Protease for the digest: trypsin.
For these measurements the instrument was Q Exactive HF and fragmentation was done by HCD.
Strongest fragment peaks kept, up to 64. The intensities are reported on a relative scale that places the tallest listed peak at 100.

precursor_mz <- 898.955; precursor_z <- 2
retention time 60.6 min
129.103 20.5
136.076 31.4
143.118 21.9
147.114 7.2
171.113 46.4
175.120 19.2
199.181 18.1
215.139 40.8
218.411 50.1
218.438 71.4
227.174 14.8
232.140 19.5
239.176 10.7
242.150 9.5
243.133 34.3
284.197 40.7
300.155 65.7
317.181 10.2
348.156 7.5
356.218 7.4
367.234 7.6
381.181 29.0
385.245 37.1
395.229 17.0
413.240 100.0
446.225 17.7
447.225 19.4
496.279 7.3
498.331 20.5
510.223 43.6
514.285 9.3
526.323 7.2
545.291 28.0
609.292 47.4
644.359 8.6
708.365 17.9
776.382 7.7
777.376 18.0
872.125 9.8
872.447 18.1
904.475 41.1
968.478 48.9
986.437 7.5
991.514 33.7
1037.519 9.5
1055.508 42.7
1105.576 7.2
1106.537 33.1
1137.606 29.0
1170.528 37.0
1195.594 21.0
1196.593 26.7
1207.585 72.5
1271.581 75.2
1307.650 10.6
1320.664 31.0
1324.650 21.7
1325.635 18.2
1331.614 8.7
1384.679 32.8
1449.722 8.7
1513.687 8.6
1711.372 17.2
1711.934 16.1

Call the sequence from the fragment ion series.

For precursor m/z 898.955 and charge 2+: neutral mass 1795.895 Da.

For the y series, read from the C-terminus and start from water plus a proton (19.018):
y1 147.114: +128.096 = K
y3 381.181: +234.067 = a mass that would fit M(+15.99) + S
y4 510.223: +129.042 = E
y5 609.292: +99.069 = V
y6 708.365: +99.073 = V
y8 968.478: +260.113 = a mass that would fit L/I + M(+15.99), or P + Y
y9 1055.508: +87.030 = S
y10 1170.528: +115.020 = D
y11 1271.581: +101.053 = T
y12 1384.679: +113.098 = L/I
From: last y ion; to: whole peptide (MH+); difference: 412.22 = an unassigned stretch

From the N-terminus, the b series, with one proton (1.007) as its origin:
b2 171.113: +170.106 = a mass that would fit A + V, or G + L/I
b3 284.197: +113.084 = L/I
b4 413.240: +129.043 = E
b5 526.323: +113.083 = L/I

Together the steps give {170.106}LELTDS{260.113}VVE{234.067}K, with each open stretch written as its mass. I and L are not distinguished.

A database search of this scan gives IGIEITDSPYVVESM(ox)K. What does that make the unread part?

170.106: IG, 170.106 by calculation
260.113: PY, 260.116 by calculation
234.067: SM(ox), 234.067 by calculation
Peptide mass: 1795.891 Da (calculated).

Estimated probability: 0.99
What each peak is:
y1: 147.114
y3: 381.181
y4: 510.223
y5: 609.292
y6: 708.365
y8: 968.478
y9: 1055.508
y10: 1170.528
y11: 1271.581
y12: 1384.679
b2: 171.113
b3: 284.197
b4: 413.240
b5: 526.323
y1-H2O: 129.103
y3-CH4SO: 317.181
y4-CH4SO: 446.225
y5-CH4SO: 545.291
y6-CH4SO: 644.359
y8-CH4SO: 904.475
y9-CH4SO: 991.514
y10-CH4SO: 1106.537
y11-CH4SO: 1207.585
y12-CH4SO: 1320.664
b4-H2O: 395.229
a2: 143.118
a4: 385.245
a5: 498.331
int. GIE: 300.155
int. SPY: 348.156
int. IEI: 356.218
int. SPYV: 447.225
imm(Y): 136.076